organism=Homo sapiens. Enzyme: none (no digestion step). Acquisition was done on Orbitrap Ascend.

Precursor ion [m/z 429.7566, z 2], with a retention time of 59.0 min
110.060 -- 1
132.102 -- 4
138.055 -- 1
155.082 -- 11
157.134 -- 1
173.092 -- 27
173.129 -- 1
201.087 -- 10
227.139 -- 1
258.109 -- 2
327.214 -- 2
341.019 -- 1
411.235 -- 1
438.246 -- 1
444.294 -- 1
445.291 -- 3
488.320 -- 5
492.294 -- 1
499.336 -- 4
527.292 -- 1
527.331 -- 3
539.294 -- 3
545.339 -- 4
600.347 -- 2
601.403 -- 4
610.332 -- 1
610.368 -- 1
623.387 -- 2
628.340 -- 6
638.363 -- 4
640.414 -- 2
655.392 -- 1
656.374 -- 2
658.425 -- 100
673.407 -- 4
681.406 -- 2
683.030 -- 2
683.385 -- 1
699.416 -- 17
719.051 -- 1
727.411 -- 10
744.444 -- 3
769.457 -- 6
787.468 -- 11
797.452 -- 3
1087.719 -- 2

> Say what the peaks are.
132.102 [y1 +L], 488.320 [y4 +RTV], 601.403 [y5 +L], 658.425 [y6 +G], 787.468 [y7 +E], 201.087 [b2 +AE], 258.109 [b3 +G], 527.292 [b5 +LR], 628.340 [b6 +T], 727.411 [b7 +V], 640.414 [y6-H2O], 769.457 [y7-H2O], 610.332 [b6-H2O], 173.092 [a2], 600.347 [a6], 699.416 [a7], 327.214 [internal-GLR]

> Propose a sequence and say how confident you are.
1. AEGLRTVL (confidence 99%)

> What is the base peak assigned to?
m/z 658.425 is labelled y6, which refers to the last 6 residues (GLRTVL), charge 1+.

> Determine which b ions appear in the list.
b2, b3, b5, b6 and b7.

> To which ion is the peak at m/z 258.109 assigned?
At m/z 258.109 the ion is b3, which denotes the first 3 residues (AEG), charge 1+.

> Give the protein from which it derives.
2'-5'-oligoadenylate synthase 3 (OAS3, Q9Y6K5), residues 249 to 256.